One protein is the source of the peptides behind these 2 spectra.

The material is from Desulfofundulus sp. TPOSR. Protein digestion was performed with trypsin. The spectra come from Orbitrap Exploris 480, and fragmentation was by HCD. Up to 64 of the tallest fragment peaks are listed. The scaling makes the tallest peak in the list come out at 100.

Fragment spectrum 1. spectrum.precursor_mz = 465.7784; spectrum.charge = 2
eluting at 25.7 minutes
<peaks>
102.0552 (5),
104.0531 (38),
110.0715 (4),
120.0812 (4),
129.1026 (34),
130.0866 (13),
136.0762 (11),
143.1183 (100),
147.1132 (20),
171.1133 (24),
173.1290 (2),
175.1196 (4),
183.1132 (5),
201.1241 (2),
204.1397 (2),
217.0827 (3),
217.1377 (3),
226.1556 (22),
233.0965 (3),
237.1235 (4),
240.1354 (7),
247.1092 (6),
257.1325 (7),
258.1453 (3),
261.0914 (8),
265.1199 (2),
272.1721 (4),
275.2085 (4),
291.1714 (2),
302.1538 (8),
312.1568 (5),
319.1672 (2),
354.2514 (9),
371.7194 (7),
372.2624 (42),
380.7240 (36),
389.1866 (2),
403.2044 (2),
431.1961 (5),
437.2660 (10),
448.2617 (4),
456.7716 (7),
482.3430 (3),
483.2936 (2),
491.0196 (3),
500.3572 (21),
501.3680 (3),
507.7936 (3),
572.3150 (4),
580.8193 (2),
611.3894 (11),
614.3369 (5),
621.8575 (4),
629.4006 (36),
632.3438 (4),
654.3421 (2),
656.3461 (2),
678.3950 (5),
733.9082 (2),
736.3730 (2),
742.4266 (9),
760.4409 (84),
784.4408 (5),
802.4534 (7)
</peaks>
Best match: GLMEKPKK (99%)
Fragment ions: {"102.0552": "imm(E)", "104.0531": "imm(M)", "129.1026": "y1-H2O", "130.0866": "y1-NH3", "143.1183": "a2", "147.1132": "y1", "171.1133": "b2", "226.1556": "internal-KP", "233.0965": "internal-ME-CO", "240.1354": "internal-EK-H2O", "258.1453": "internal-EK", "261.0914": "internal-ME", "275.2085": "y2", "302.1538": "b3", "354.2514": "y3-H2O", "371.7194": "y6-H2O++", "372.2624": "y3", "380.7240": "y6++", "389.1866": "internal-MEK", "403.2044": "a4", "431.1961": "b4", "437.2660": "y7++", "456.7716": "precursor-H2O++", "482.3430": "y4-H2O", "483.2936": "internal-EKPK", "500.3572": "y4", "611.3894": "y5-H2O", "629.4006": "y5", "656.3461": "b6", "742.4266": "y6-H2O", "760.4409": "y6", "784.4408": "b7"}

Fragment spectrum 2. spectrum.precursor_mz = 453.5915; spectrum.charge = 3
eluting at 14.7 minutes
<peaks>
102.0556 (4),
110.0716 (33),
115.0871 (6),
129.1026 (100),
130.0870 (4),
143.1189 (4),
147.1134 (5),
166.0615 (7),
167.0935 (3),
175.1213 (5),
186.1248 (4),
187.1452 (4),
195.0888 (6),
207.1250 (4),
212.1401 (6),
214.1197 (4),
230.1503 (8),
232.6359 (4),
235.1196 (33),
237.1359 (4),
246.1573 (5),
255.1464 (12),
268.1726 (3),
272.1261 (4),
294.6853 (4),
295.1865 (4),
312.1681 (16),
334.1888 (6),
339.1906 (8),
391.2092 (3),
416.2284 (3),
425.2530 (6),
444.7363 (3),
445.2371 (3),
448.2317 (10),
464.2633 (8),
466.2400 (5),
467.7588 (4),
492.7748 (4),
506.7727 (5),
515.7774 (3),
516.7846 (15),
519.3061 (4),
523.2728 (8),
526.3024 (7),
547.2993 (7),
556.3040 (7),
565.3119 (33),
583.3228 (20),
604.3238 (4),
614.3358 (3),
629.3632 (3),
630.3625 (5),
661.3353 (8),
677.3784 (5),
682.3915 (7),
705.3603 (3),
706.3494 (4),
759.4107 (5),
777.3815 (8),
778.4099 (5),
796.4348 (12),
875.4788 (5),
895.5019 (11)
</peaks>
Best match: TKPHVNVGTIGHV (99%)
Fragment ions: {"110.0716": "imm(H)", "167.0935": "internal-GH-CO", "186.1248": "internal-VN-CO", "195.0888": "internal-GH", "207.1250": "internal-PH-CO", "212.1401": "b2-H2O", "214.1197": "internal-VN", "230.1503": "b2", "232.6359": "b4++", "235.1196": "internal-PH", "237.1359": "y2-H2O", "255.1464": "y2", "312.1681": "y3", "334.1888": "internal-PHV", "339.1906": "b6++", "425.2530": "y4", "448.2317": "internal-PHVN", "464.2633": "b4", "467.7588": "b9++", "516.7846": "y10++", "526.3024": "y5", "547.2993": "internal-PHVNV", "556.3040": "y11-H2O++", "565.3119": "y11++", "583.3228": "y6", "604.3238": "internal-PHVNVG", "629.3632": "y12++", "677.3784": "b6", "682.3915": "y7", "759.4107": "b7-NH3", "796.4348": "y8", "895.5019": "y9"}

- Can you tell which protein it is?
  Elongation factor Tu (tuf, A0A1M6M036, Desulfofundulus thermosubterraneus).

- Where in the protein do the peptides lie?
  TKPHVNVGTIGHV (9-21), GLMEKPKK (252-259).

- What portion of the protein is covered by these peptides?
  5%, that is 21 of 400 residues.